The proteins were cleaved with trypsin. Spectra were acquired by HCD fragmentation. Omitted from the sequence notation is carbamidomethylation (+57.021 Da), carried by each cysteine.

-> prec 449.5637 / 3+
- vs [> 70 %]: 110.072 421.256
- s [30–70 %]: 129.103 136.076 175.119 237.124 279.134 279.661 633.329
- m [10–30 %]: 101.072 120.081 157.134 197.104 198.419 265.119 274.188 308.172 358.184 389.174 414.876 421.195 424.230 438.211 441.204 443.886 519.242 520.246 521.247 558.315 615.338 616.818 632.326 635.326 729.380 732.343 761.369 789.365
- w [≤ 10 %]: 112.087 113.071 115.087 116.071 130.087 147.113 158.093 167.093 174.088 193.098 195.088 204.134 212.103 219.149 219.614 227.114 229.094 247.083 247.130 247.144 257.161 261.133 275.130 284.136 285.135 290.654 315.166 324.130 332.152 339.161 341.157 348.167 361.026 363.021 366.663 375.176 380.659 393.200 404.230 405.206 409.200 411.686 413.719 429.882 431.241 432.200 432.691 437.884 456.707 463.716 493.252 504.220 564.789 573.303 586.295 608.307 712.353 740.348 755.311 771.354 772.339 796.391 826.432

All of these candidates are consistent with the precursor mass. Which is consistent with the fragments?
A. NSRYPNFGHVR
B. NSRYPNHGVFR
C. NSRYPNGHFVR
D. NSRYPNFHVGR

NSRYPNGHFVR (C). b and y ions that find a matching peak: 12 for A, 13 for B, 17 for C and 11 for D.

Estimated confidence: confident
Fragment assignments:
421.256 y3+
110.072 imm. H
136.076 imm. Y
175.119 y1+
279.661 y4++
443.886 p-NH3+++
789.365 b7+
521.247 b4+
616.818 y10++
615.338 y5+
274.188 y2+
120.081 imm. F
558.315 y4+
358.184 b3+
729.380 y6+
761.369 a7+
308.172 y5++
732.343 b6+
826.432 y7+
195.088 internal GH
493.252 a4+
112.087 imm. R-NH3
413.719 y7++
167.093 internal GH-CO
504.220 b4-NH3+
158.093 y1-NH3+
219.149 internal FV-CO
405.206 y7-NH3++
404.230 y3-NH3+
341.157 b3-NH3+
771.354 b7-H2O+
608.307 y10-NH3++
573.303 y9++
463.716 b8++
247.144 internal FV
174.088 a2+
212.103 internal PN
257.161 y2-NH3+
772.339 b7-NH3+
712.353 y6-NH3+
285.135 internal HF
564.789 y9-NH3++